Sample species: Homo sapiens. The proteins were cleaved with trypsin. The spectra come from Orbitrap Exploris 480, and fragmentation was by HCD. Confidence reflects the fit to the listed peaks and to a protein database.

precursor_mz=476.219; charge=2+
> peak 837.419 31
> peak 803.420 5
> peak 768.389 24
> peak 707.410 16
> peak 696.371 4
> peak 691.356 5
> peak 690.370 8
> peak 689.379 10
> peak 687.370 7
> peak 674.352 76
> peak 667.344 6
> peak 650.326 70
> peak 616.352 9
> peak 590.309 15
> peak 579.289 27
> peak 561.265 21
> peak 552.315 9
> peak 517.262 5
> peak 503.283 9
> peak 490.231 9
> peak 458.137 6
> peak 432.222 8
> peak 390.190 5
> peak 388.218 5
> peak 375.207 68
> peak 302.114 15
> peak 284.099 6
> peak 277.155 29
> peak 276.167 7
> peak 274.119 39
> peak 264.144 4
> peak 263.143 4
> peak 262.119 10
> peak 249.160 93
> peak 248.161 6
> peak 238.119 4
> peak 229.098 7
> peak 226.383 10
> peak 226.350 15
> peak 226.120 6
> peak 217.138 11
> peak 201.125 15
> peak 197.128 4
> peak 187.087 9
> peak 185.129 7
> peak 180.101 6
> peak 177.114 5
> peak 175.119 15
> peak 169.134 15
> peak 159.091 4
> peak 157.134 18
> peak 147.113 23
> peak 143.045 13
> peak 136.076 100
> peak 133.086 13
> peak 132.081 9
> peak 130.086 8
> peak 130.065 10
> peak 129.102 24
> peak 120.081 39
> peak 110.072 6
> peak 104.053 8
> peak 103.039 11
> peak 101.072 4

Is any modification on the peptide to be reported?
No, none.

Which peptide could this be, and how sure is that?
DWAFQER
Conf.: strong, 90%
Runners-up: none

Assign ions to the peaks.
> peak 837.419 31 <?>
> peak 803.420 5 <?>
> peak 768.389 24 <?>
> peak 707.410 16 <?>
> peak 696.371 4 <?>
> peak 691.356 5 <?>
> peak 690.370 8 <?>
> peak 689.379 10 <?>
> peak 687.370 7 <?>
> peak 674.352 76 <?>
> peak 667.344 6 <?>
> peak 650.326 70 <y5>
> peak 616.352 9 <?>
> peak 590.309 15 <?>
> peak 579.289 27 <y4>
> peak 561.265 21 <?>
> peak 552.315 9 <?>
> peak 517.262 5 <?>
> peak 503.283 9 <?>
> peak 490.231 9 <?>
> peak 458.137 6 <?>
> peak 432.222 8 <y3>
> peak 390.190 5 <?>
> peak 388.218 5 <?>
> peak 375.207 68 <?>
> peak 302.114 15 <b2>
> peak 284.099 6 <?>
> peak 277.155 29 <?>
> peak 276.167 7 <?>
> peak 274.119 39 <a2>
> peak 264.144 4 <?>
> peak 263.143 4 <?>
> peak 262.119 10 <?>
> peak 249.160 93 <?>
> peak 248.161 6 <?>
> peak 238.119 4 <?>
> peak 229.098 7 <?>
> peak 226.383 10 <?>
> peak 226.350 15 <?>
> peak 226.120 6 <?>
> peak 217.138 11 <?>
> peak 201.125 15 <?>
> peak 197.128 4 <?>
> peak 187.087 9 <?>
> peak 185.129 7 <?>
> peak 180.101 6 <?>
> peak 177.114 5 <?>
> peak 175.119 15 <y1>
> peak 169.134 15 <?>
> peak 159.091 4 <imm W>
> peak 157.134 18 <?>
> peak 147.113 23 <?>
> peak 143.045 13 <?>
> peak 136.076 100 <?>
> peak 133.086 13 <?>
> peak 132.081 9 <?>
> peak 130.086 8 <?>
> peak 130.065 10 <?>
> peak 129.102 24 <?>
> peak 120.081 39 <imm F>
> peak 110.072 6 <?>
> peak 104.053 8 <?>
> peak 103.039 11 <?>
> peak 101.072 4 <imm Q>